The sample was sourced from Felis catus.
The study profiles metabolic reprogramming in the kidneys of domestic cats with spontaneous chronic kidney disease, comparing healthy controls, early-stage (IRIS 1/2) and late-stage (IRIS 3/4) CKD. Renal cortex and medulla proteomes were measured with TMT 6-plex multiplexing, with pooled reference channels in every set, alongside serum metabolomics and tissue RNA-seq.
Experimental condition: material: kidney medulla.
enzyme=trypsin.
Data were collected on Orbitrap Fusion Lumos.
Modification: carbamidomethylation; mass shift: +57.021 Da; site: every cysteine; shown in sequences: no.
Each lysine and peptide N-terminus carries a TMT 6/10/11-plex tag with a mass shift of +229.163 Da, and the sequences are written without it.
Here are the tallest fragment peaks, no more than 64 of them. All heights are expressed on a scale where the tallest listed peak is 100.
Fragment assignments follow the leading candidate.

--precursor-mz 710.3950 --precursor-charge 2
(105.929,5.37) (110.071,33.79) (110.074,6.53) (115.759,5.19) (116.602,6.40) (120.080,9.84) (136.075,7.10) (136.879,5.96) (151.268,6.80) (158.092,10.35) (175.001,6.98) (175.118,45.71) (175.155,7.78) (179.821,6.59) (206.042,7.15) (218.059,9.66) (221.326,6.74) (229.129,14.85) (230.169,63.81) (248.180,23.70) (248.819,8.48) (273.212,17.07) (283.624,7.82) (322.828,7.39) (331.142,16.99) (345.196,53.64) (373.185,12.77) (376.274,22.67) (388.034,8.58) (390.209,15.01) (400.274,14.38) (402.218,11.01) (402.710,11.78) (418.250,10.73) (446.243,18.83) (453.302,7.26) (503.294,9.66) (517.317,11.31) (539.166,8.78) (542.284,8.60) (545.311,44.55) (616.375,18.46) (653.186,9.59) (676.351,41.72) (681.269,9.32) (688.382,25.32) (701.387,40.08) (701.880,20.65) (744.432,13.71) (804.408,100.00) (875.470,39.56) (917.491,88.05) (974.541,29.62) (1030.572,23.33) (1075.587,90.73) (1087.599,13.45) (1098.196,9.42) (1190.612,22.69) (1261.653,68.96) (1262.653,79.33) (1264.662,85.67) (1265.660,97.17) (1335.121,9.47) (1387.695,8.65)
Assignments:
175.118,y1
390.209,y4
503.294,y5
616.375,y6
744.432,y7
875.470,y8
974.541,y9
1075.587,y10
345.196,b1
446.243,b2
545.311,b3
676.351,b4
804.408,b5
917.491,b6
1030.572,b7
1087.599,b8
158.092,y1-17
229.129,y2-17
373.185,y4-17
418.250,a2
517.317,a3
701.387,parent-18^2+
701.880,parent-17^2+
230.169,cleaved tag
Best hit: DTVMQLLGSAR, 99%
Calculated monoisotopic mass: 1418.7754 Da | Intensity explained: 53% | Cleavages seen: 9 of 10 | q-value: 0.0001 | Taxon: Felis catus